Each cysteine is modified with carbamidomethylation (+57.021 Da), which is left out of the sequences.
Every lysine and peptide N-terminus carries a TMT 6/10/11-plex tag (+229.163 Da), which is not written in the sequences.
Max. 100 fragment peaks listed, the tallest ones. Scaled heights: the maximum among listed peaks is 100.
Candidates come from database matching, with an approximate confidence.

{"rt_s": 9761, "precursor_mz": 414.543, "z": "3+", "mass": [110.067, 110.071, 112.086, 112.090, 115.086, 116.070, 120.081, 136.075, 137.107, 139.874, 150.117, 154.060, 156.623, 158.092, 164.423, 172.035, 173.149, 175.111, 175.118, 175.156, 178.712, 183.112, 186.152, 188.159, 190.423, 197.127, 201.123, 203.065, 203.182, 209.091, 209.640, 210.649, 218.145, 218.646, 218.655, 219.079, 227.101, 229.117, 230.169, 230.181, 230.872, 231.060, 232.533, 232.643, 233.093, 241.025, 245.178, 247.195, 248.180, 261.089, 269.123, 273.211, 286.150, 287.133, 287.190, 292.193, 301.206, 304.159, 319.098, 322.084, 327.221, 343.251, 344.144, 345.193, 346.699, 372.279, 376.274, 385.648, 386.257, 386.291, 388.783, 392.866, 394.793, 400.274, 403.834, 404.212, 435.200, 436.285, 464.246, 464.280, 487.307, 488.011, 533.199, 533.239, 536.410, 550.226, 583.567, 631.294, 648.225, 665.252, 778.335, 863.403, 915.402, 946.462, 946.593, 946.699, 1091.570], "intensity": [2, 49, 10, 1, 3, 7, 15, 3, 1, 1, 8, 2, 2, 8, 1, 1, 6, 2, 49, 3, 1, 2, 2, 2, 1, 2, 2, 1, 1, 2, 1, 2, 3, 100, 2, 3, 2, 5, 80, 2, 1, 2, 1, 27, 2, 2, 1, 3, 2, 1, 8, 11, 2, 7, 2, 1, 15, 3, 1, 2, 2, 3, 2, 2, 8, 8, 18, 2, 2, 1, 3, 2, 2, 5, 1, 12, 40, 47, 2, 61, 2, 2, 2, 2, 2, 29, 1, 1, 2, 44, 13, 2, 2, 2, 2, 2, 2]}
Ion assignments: y1 +R = 175.118, y2 +E = 304.159, y3 +M = 435.200, y4 +D = 550.226, y5 +D = 665.252, y6 +L = 778.335, y7 +H = 915.402, b1 +P = 327.221, b2 +H = 464.280, b2^2 = 232.643, b4^2 +LD = 346.699, b5^2 +D = 404.212, y1-NH3 = 158.092, y2-H2O = 286.150, y2-NH3 = 287.133, y4-NH3 = 533.199, y5-NH3 = 648.225, a2 = 436.285, internal LD-CO = 201.123, internal DD-CO = 203.065, internal LD = 229.117, internal DD = 231.060, internal ME-CO = 233.093, internal ME = 261.089, internal LDD = 344.144, H immonium = 110.071, R-NH3 immonium = 112.086, whole tag = 230.169
Putative peptide: PHLDDMER (confidence 0.99)
Molecular formula: C49[13C]4H85N14[15N]O17S | Calculated mass: 1240.6073 Da | Matched intensity: 62% | Bond coverage: 7 of 7 | Observed mass: 1240.607 Da | Residues whose order the peaks leave open: none

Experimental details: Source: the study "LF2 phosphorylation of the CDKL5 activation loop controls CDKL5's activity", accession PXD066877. Origin (species): Chlamydomonas reinhardtii. The sample: method: TMT 6-plex, Q Exactive Plus. The protease used was trypsin. Fragmented using HCD.